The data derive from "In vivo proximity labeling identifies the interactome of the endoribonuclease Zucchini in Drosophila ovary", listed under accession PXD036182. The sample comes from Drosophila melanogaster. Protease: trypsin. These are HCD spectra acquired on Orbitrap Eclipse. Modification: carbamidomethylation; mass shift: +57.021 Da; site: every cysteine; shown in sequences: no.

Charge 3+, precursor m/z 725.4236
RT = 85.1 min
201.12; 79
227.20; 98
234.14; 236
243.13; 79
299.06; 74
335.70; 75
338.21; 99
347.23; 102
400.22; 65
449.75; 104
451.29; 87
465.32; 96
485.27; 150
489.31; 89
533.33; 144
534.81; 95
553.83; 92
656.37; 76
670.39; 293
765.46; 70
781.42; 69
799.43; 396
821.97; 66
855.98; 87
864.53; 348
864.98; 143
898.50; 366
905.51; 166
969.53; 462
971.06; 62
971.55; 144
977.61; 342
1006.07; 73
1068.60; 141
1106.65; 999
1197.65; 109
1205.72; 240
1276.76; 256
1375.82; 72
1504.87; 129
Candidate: (-17.03)-QLILARSVLEVAVEHSVLSK (confident)
Chemical formula: C98H168N26O29
Matched intensity: 94%
Backbone bonds with an ion: 14 of 19
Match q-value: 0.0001
Source protein: 26S proteasome non-ATPase regulatory subunit 8 (Rpn12, Q9V436)
Organism: Drosophila melanogaster
Order taken from the database: Q1-I3, A5-S7, S19-K20
What each peak is: 234.14 -> y2 +SK; 347.23 -> y3 +L; 533.33 -> y5 +SV; 670.39 -> y6 +H; 335.70 -> y6++; 799.43 -> y7 +E; 400.22 -> y7++; 898.50 -> y8 +V; 449.75 -> y8++; 969.53 -> y9 +A; 485.27 -> y9++; 1068.60 -> y10 +V; 534.81 -> y10++; 1197.65 -> y11 +E; 338.21 -> b3 +(-17.03)-QLI; 451.29 -> b4 +L; 765.46 -> b7 +ARS; 864.53 -> b8 +V; 977.61 -> b9 +L; 489.31 -> b9++; 1106.65 -> b10 +E; 553.83 -> b10++; 1205.72 -> b11 +V; 1276.76 -> b12 +A; 1375.82 -> b13 +V; 1504.87 -> b14 +E; 864.98 -> b16++ +HS; 971.06 -> b18++ +VL; 781.42 -> y7-H2O; 855.98 -> b16-H2O++; 905.51 -> b17-H2O++; 1006.07 -> b19-NH3++; 201.12 -> LS internal; 243.13 -> LE internal; 971.55 -> b18++ iso1